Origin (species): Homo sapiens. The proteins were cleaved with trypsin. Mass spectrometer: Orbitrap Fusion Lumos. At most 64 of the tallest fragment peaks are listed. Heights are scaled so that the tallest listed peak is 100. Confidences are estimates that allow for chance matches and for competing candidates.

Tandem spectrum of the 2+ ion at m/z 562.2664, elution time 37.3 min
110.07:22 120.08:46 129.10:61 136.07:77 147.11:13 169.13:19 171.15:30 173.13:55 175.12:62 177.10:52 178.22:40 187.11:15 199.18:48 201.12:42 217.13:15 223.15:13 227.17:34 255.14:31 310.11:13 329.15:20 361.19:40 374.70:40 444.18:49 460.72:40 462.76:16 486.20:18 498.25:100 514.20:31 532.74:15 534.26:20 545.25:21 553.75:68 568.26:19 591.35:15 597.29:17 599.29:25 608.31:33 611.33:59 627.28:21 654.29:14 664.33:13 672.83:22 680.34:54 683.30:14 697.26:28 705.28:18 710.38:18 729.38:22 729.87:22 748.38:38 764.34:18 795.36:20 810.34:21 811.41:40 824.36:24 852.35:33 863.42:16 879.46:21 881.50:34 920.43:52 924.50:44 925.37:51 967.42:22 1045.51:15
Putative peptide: RGDDGGFFPR
Match confidence: confident
Could also be: none
Modified residues: none
Formula: C49H70N16O15
Precursor mass error: -2.1 ppm
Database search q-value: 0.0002
Order not shown by the fragments: G2-D3, G5-F7
Annotated peaks:
110.07 22 ?
120.08 46 imm(F)
129.10 61 ?
136.07 77 ?
147.11 13 ?
169.13 19 ?
171.15 30 ?
173.13 55 ?
175.12 62 y1
177.10 52 ?
178.22 40 ?
187.11 15 ?
199.18 48 ?
201.12 42 ?
217.13 15 ?
223.15 13 ?
227.17 34 ?
255.14 31 y2-NH3
310.11 13 ?
329.15 20 b3
361.19 40 ?
374.70 40 ?
444.18 49 b4
460.72 40 ?
462.76 16 ?
486.20 18 ?
498.25 100 ?
514.20 31 ?
532.74 15 ?
534.26 20 ?
545.25 21 ?
553.75 68 p-NH3 2+
568.26 19 ?
591.35 15 ?
597.29 17 ?
599.29 25 ?
608.31 33 ?
611.33 59 ?
627.28 21 ?
654.29 14 ?
664.33 13 ?
672.83 22 ?
680.34 54 y6
683.30 14 ?
697.26 28 ?
705.28 18 b7
710.38 18 ?
729.38 22 ?
729.87 22 ?
748.38 38 ?
764.34 18 ?
795.36 20 ?
810.34 21 ?
811.41 40 ?
824.36 24 a8
852.35 33 b8
863.42 16 ?
879.46 21 ?
881.50 34 ?
920.43 52 ?
924.50 44 ?
925.37 51 ?
967.42 22 y9
1045.51 15 ?
Probable co-eluting peptide: GFGDHIHWR [z=2] - y2 at 361.19 | y3 at 498.25 | b5 at 514.20 | y4 at 611.33 | b6 at 627.28 | b7 at 764.34 | y6 at 863.42 | y7 at 920.43